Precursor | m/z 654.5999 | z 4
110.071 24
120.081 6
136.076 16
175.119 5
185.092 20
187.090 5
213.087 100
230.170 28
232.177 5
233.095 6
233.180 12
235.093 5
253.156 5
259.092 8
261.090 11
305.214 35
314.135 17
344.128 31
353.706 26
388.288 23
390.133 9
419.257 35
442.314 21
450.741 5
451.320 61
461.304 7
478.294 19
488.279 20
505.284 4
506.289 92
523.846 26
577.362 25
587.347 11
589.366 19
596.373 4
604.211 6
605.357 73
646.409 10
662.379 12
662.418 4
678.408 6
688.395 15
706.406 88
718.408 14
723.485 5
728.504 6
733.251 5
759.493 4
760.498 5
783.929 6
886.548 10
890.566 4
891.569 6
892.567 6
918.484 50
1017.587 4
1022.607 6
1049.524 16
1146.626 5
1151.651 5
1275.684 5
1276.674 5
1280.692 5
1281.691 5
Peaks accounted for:
- y1, 451.320
- y2++, 442.314
- y3++, 523.846
- y4++, 589.366
- y6++, 718.408
- y7++, 783.929
- b1, 419.257
- b2, 506.289
- b3, 605.357
- b4, 706.406
- b6, 918.484
- b7, 1049.524
- b2-H2O, 488.279
- b3-H2O, 587.347
- b4-H2O, 688.395
- a2, 478.294
- a3, 577.362
- a4, 678.408
- int PD-CO, 185.092
- int PD, 213.087
- int ME-CO, 233.095
- int EE, 259.092
- int ME, 261.090
- int TPD, 314.135
- int PDM, 344.128
- int MEE, 390.133
- int YK[TMTpro], 596.373
- int PDMME, 604.211
- int PDMMEE, 733.251
- imm(Y), 136.076
- whole tag, 305.214
Likeliest peptide: [TMTpro]-NSVTPDMMEEMYK[TMTpro]K[TMTpro]
Reliability: 0.99
Mods: a TMTpro tag on the N-terminus, a TMTpro tag on K13 and a TMTpro tag on K14; Molecular formula: C95[13C]21H190N20[15N]6O34S3; Calculated monoisotopic mass: 2614.3627 Da; Share of listed intensity explained: 76%; Backbone bonds with an ion: 11 of 13; From protein: Large ribosomal subunit protein uL18 (RPL5, P46777); Location: 229-242; Protein's organism: Homo sapiens; Residues whose order the peaks leave open: P5-D6

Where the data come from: The sample under study is from Homo sapiens. Cleaved with trypsin. Setup: Orbitrap Exploris 480, HCD.